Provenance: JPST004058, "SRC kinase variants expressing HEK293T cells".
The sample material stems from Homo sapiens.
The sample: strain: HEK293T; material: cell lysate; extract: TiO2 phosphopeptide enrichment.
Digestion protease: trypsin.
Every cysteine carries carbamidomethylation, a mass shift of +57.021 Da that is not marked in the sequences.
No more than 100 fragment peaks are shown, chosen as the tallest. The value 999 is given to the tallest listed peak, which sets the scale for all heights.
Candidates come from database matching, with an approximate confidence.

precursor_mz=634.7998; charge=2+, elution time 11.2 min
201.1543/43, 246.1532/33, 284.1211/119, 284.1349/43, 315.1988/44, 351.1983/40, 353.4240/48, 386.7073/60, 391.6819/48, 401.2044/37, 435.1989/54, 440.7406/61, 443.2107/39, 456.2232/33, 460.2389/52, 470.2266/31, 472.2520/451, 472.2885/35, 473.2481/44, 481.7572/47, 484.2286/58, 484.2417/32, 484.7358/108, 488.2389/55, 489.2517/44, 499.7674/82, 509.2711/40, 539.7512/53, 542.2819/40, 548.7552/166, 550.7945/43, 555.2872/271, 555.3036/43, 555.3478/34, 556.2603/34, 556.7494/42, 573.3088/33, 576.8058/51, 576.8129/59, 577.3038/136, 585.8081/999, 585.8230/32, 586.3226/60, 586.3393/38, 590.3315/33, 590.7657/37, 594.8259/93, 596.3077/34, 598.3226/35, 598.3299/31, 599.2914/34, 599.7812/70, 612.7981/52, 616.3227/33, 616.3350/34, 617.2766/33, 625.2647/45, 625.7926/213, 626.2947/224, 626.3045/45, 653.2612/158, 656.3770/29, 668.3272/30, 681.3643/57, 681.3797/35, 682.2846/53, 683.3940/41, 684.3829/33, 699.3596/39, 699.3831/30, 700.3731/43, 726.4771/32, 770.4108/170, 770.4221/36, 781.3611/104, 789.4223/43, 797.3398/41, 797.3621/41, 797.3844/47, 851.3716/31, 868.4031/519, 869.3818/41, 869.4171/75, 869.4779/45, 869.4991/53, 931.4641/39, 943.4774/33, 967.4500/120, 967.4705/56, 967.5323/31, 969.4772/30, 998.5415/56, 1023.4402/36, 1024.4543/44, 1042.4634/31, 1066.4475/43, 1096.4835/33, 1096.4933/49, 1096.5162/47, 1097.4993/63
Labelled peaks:
- 246.1532: y2 +AR
- 472.2520: y4 +PE
- 653.2612: y5 +T[Phospho]
- 781.3611: y6 +K
- 868.4031: y7 +S
- 967.4705: y8 +V
- 484.2286: y8(2+)
- 1096.4933: y9 +E
- 548.7552: y9(2+)
- 401.2044: b4
- 488.2389: b5 +S
- 616.3350: b6 +K
- 797.3398: b7 +T[Phospho]
- 1023.4402: b9 +PE
- 555.2872: y5-H3PO4
- 683.3940: y6-H3PO4
- 770.4108: y7-H3PO4
- 851.3716: y7-NH3
- 869.4779: y8-H3PO4
- 998.5415: y9-H3PO4
- 499.7674: y9-H3PO4(2+)
- 539.7512: y9-H2O(2+)
- 590.7657: y10-NH3(2+)
- 284.1211: b3-H2O
- 470.2266: b5-H2O
- 598.3226: b6-H2O
- 699.3596: b7-H3PO4
- 460.2389: a5
- 585.8081: parent-H3PO4(2+)
- 625.7926: parent-H2O(2+)
- 626.2947: parent-NH3(2+)
- 1097.4993: y9 isotope
Likeliest peptide: ATEVSKT[Phospho]PEAR (prob. 99%)
Formula: C49H86N15O22P; Protein match: Melanoma-associated antigen D2 (MAGED2, Q9UNF1); Residues: 66-76; Species: Homo sapiens; Observed mass: 1267.585 Da; Residues whose order the peaks leave open: A1-T2, P8-E9, A10-R11